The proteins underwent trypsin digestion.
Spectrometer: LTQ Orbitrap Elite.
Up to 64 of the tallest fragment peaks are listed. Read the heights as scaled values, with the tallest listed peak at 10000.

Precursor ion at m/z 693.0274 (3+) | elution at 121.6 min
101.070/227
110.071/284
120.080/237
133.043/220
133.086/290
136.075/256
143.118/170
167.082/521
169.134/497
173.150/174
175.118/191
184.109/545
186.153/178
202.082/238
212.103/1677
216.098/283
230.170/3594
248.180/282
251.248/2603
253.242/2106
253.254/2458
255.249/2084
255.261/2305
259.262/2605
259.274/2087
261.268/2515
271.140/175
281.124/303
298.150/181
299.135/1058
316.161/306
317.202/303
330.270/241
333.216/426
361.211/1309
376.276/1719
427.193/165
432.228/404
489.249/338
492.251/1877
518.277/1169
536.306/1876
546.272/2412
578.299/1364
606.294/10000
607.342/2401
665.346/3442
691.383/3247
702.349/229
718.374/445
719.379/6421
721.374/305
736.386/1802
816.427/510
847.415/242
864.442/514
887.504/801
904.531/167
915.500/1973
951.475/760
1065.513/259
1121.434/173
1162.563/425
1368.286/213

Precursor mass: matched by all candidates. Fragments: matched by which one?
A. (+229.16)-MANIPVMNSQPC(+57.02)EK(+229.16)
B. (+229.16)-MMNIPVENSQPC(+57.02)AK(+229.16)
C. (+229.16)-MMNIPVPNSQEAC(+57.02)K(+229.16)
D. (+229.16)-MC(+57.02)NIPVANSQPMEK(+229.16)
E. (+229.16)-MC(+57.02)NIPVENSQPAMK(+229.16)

Selected: C, (+229.16)-MMNIPVPNSQEAC(+57.02)K(+229.16).

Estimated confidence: near certain
Labelled peaks: 376.276: y_1 +K(+229.16), 536.306: y_2 +C(+57.02), 607.342: y_3 +A, 736.386: y_4 +E, 864.442: y_5 +Q, 951.475: y_6 +S, 1065.513: y_7 +N, 1162.563: y_8 +P, 361.211: b_1 +(+229.16)-M, 492.251: b_2 +M, 606.294: b_3 +N, 719.379: b_4 +I, 816.427: b_5 +P, 915.500: b_6 +V, 718.374: y_4-H2O, 847.415: y_5-NH3, 702.349: b_4-NH3, 333.216: a_1, 578.299: a_3, 691.383: a_4, 887.504: a_6, 184.109: int(PN-CO), 202.082: int(NS), 212.103: int(PN), 216.098: int(SQ), 281.124: int(PNS-H2O), 299.135: int(PNS), 427.193: int(PNSQ), 101.070: imm Q, 133.043: imm C(cam), 230.170: whole tag